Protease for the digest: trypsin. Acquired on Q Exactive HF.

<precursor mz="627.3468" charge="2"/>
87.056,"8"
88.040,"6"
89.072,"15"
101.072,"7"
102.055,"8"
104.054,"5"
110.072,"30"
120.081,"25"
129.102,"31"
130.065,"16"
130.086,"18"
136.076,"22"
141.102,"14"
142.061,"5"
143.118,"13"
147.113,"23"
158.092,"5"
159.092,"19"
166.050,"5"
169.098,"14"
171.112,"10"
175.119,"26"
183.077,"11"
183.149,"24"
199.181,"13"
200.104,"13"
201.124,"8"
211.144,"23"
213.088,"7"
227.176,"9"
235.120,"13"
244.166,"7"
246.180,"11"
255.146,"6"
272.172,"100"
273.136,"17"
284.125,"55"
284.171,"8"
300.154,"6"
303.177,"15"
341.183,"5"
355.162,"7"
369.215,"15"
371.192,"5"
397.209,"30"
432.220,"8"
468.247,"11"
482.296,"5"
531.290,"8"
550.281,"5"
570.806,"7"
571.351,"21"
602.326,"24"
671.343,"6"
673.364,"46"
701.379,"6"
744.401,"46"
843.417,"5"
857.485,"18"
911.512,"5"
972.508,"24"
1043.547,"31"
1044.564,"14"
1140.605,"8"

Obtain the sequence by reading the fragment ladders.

The precursor ion (m/z 627.3468, charge 2+) has a neutral mass of 1252.679 Da.

We read the y series from the C-terminus, starting from water plus a proton (19.018):
y1 175.119: +156.101 = R
y? 303.177: +128.058 = maybe Q, or A + G; order not shown
y? 432.220: +129.043 = E
y? 531.290: +99.070 = V
y? 602.326: +71.036 = A
y? 673.364: +71.038 = A
y? 744.401: +71.037 = A
y? 857.485: +113.084 = L/I
y? 972.508: +115.023 = D
y? 1043.547: +71.039 = A
y? 1140.605: +97.058 = P
How far from the last y ion to MH+? 113.08 = L/I

b ladder, starting at 1.007 for a proton, read from the N-terminus:
b2 211.144: +210.137 = maybe L/I + P; order not shown
b? 397.209: +186.065 = maybe W, or A + D, or E + G; order not shown

Reading, N- to C-terminus: LPADLAAAVE[128.058]R (unresolved stretches are given as masses). Leu and Ile weigh the same, so both are written L.

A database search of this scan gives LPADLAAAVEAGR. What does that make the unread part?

AG weighs 128.059, for the gap of 128.058.
The whole peptide comes to 1252.678 Da, against 1252.679 measured.

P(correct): 99%
Peak annotations:
284.125 → internal PAD
673.364 → y7
744.401 → y8
1043.547 → y11
397.209 → b4
175.119 → y1
183.149 → a2
972.508 → y10
602.326 → y6
211.144 → b2
857.485 → y9
303.177 → y3
369.215 → a4
468.247 → internal PADLA
531.290 → y5
1140.605 → y12
432.220 → y4
102.055 → E immonium
570.806 → y12^2
88.040 → D immonium
300.154 → internal ADL
158.092 → y1-NH3
371.192 → internal ADLA